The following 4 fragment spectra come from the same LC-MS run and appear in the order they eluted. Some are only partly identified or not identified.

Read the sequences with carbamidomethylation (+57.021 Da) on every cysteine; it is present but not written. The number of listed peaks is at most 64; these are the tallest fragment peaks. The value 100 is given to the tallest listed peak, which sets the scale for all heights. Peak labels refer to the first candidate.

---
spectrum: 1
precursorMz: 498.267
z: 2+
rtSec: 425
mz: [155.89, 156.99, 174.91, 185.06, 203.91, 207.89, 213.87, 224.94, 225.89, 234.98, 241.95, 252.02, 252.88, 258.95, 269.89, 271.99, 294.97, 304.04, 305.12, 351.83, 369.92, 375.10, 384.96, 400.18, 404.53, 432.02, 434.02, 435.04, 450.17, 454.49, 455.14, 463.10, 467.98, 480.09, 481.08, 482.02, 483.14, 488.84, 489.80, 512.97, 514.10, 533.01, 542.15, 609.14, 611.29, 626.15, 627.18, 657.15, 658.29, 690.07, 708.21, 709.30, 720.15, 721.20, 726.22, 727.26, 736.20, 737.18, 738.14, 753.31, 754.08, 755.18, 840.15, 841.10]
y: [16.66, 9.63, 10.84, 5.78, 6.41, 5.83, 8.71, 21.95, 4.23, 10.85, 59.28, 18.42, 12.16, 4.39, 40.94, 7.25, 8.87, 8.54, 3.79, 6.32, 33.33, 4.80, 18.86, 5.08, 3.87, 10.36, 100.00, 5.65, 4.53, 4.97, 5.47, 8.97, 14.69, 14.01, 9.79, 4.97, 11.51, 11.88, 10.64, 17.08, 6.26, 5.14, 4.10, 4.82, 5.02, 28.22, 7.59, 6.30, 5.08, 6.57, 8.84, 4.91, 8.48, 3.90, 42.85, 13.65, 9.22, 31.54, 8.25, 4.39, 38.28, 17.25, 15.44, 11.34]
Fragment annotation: {"155.89": "y1 +H", "269.89": "y2 +N", "384.96": "y3 +N[Deamidated]", "512.97": "y4 +K", "626.15": "y5 +L", "754.08": "y6 +Q", "241.95": "b2 +IQ", "369.92": "b3 +Q", "483.14": "b4 +L", "611.29": "b5 +K", "726.22": "b6 +N[Deamidated]", "840.15": "b7 +N", "252.02": "y2-H2O", "609.14": "y5-NH3", "736.20": "y6-H2O", "737.18": "y6-NH3", "224.94": "b2-NH3", "708.21": "b6-H2O", "455.14": "a4", "514.10": "y4 M+1", "627.18": "y5 M+1", "727.26": "b6 M+1", "738.14": "y6-NH3 M+1", "755.18": "y6 M+1"}
Sequence: IQQLKN[Deamidated]NH - firm
Chemical formula: C42H70N14O14; Share of listed intensity explained: 55%; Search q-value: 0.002; Protein: ATPase inhibitor, mitochondrial (Atp5if1, O35143); Observed mass: 994.519 Da; Order not shown by the fragments: I1-Q2

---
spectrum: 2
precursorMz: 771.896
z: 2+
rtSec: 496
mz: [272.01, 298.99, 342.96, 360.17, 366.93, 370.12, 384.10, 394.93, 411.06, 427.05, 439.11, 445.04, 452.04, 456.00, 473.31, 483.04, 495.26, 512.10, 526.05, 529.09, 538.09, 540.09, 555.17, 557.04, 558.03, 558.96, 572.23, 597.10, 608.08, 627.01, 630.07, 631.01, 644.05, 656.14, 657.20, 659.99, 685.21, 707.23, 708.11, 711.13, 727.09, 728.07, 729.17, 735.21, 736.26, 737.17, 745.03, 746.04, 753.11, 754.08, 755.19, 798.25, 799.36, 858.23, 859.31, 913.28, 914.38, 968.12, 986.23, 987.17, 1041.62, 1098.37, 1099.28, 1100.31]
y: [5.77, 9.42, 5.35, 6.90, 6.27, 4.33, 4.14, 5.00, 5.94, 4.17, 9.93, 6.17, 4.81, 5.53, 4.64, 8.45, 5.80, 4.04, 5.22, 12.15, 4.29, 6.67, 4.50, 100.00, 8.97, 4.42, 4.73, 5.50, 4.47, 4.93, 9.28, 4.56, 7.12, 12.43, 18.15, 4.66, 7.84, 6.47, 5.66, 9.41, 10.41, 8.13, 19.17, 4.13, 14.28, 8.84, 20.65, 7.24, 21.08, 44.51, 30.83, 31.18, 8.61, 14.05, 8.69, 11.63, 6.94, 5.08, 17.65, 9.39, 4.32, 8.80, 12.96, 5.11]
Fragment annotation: {"272.01": "y2 +PR", "557.04": "y5 +PST", "685.21": "y6 +K", "798.25": "y7 +L", "913.28": "y8 +D", "1098.37": "y10 +GK", "445.04": "b4", "630.07": "b6 +GK", "745.03": "b7 +D", "858.23": "b8 +L", "986.23": "b9 +K", "540.09": "y5-NH3", "427.05": "b4-H2O", "727.09": "b7-H2O", "558.03": "y5 M+1", "631.01": "b6 M+1", "746.04": "b7 M+1", "799.36": "y7 M+1", "859.31": "b8 M+1", "914.38": "y8 M+1", "987.17": "b9 M+1"}
Sequence: SNQN[Deamidated]GKDLKPSTPR - fair; alternatively SN[Deamidated]QNGKDLKPSTPR - speculative
The site of the modification is ambiguous.
Protein: Nucleophosmin (Npm1, Q61937); Observed mass: 1541.777 Da

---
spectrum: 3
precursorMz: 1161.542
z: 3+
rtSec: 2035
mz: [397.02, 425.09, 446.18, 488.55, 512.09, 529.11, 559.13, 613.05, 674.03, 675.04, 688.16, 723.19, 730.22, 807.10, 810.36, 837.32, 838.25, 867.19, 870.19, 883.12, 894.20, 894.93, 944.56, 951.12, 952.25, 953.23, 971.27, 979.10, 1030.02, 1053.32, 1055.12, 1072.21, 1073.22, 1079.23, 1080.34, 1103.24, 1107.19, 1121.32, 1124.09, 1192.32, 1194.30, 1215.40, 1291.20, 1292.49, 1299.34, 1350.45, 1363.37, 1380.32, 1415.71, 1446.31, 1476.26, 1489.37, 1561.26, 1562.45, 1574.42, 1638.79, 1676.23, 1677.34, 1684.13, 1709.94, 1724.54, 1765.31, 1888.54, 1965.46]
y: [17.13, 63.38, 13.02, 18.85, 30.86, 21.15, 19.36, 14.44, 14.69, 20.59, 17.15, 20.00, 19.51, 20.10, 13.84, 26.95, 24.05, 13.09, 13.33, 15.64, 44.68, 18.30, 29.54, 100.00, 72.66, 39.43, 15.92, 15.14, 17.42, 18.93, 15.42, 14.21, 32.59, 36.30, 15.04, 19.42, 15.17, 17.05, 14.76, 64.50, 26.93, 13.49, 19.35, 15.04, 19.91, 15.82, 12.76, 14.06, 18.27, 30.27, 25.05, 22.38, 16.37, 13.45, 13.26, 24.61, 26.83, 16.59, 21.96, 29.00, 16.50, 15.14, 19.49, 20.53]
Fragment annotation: {"425.09": "y3 +SYR", "837.32": "y7", "894.20": "y8 +G", "951.12": "y9 +G", "1079.23": "y10 +K", "1192.32": "y11 +L", "1380.32": "y25(2+)", "529.11": "b5", "723.19": "b7 +GH", "1299.34": "b12", "1446.31": "b13 +F", "1561.26": "b14 +D", "894.93": "y17-H2O(2+)", "512.09": "b5-NH3", "1053.32": "b10-H2O", "952.25": "y9 M+1", "1080.34": "y10 M+1", "1562.45": "b14 M+1"}
Sequence: SIVNN[Deamidated]GHSFNVEFDDSQDNAVLKGGPLSDSYR - fair; alternatively SIVN[Deamidated]NGHSFNVEFDDSQDNAVLKGGPLSDSYR - speculative
The site of the modification is ambiguous.
Observed mass: 3481.604 Da

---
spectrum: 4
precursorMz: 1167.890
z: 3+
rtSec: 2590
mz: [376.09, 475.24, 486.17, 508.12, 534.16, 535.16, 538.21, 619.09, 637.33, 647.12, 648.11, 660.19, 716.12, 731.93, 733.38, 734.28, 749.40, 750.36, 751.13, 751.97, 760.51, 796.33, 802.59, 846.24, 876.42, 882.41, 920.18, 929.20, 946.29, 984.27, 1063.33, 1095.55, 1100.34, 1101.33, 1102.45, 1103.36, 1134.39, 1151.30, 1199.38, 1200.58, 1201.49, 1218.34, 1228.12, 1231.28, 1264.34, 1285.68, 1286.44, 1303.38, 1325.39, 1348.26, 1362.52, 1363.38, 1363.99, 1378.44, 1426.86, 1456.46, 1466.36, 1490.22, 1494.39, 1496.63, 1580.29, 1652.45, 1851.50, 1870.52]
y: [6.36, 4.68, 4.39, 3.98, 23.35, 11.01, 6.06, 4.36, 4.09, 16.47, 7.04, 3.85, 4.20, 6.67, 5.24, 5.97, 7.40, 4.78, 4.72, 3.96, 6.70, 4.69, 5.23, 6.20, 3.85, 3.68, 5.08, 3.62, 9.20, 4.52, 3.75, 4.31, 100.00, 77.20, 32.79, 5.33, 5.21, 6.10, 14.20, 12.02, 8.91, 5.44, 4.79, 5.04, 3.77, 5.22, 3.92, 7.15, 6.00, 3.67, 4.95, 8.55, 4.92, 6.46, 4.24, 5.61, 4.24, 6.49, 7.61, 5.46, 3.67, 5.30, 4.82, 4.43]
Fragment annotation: {"534.16": "y4", "647.12": "y5 +L", "760.51": "y6 +L", "1100.34": "y9 +PQD", "1199.38": "y10 +V", "376.09": "b3 +LVY", "475.24": "b4 +V", "946.29": "b8", "1134.39": "b10 +MG", "535.16": "y4 M+1", "648.11": "y5 M+1", "1101.33": "y9 M+1"}
Sequence: LVYVCDPVMGDKWN[Deamidated]GEGSMYVPQDLLPVYR - fair; alternatively LVYVCDPVMGDKWNGEGSMYVPQ[Deamidated]DLLPVYR - speculative
The site of the modification is ambiguous.
Protein: Pyridoxal kinase (Pdxk, Q8K183); Observed mass: 3500.648 Da

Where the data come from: The sample under study is from Mus musculus. The sample was digested using trypsin. The instrument was LTQ Orbitrap Velos. Expect fragment mass errors of up to 0.5 m/z.